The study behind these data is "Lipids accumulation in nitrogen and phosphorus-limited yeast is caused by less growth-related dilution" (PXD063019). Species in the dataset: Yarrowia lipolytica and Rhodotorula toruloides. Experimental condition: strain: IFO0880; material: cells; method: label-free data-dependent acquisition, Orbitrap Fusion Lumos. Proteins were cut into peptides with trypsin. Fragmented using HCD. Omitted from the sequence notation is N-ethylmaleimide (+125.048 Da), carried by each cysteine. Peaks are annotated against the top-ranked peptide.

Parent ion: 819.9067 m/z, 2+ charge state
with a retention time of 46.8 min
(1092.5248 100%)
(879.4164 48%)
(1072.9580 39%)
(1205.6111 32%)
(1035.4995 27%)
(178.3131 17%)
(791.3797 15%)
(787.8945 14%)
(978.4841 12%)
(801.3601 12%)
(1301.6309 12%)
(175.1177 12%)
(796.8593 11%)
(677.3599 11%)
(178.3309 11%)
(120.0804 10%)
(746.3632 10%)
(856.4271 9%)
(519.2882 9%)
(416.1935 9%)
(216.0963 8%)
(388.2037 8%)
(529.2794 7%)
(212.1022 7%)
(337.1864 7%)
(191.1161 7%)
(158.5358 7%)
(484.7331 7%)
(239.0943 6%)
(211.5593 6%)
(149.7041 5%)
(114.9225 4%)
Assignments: 120.08: immonium F; 175.12: y1; 191.12: a2; 216.10: internal GGT; 416.19: b5-H2O; 519.29: y5; 529.28: b6-H2O; 677.36: y7; 746.36: y17 2+; 879.42: y9; 978.48: y10; 1035.50: y11; 1092.52: y12; 1205.61: y13
Peptide: FAGGTLGGVSDASSVGTR (99%)
PTMs: none | Chemical formula: C68H111N21O26 | Explained intensity: 61% | Backbone bonds with an ion: 9 of 17 | Neutral mass: 1637.799 Da | Residues the ladder does not order: A2-T5, S10-D11, A12-S13, S14-T17